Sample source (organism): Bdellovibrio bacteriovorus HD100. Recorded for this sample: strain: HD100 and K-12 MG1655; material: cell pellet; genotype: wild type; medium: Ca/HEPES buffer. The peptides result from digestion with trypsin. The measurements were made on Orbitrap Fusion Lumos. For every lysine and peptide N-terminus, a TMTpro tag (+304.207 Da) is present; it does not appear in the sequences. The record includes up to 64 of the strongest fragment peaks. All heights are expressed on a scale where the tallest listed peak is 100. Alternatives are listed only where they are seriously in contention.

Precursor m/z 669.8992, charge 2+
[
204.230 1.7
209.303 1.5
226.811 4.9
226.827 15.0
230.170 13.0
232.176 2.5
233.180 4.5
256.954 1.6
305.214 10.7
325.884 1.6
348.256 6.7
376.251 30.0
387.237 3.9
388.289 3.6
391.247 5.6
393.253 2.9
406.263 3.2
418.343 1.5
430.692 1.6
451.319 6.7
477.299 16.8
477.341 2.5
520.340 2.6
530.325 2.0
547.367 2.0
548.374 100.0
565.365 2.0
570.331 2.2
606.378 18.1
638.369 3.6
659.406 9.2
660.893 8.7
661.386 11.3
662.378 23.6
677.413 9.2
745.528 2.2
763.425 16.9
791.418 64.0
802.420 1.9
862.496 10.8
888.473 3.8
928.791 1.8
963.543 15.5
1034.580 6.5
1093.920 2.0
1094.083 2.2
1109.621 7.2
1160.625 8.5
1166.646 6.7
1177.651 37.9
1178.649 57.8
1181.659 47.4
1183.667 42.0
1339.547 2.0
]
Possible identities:
  ATANEPK 0.95
Modified residues: only the fixed ones
Formula: C46[13C]14H101N11[15N]4O18
Share of listed intensity explained: 52%
Bond coverage: 5 of 6
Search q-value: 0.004
Precursor neutral mass: 1337.784 Da
Identified fragments: y2 548.374 | b5 791.418 | b1 376.251 | b4 662.378 | a5 763.425 | b2 477.299 | y6 963.543 | p-17^2+ 661.386 | y5 862.496 | intact tag 305.214 | y3 677.413 | y3-18 659.406 | p-18^2+ 660.893 | a1 348.256 | y1 451.319 | b6 888.473 | a3 520.340 | b3-18 530.325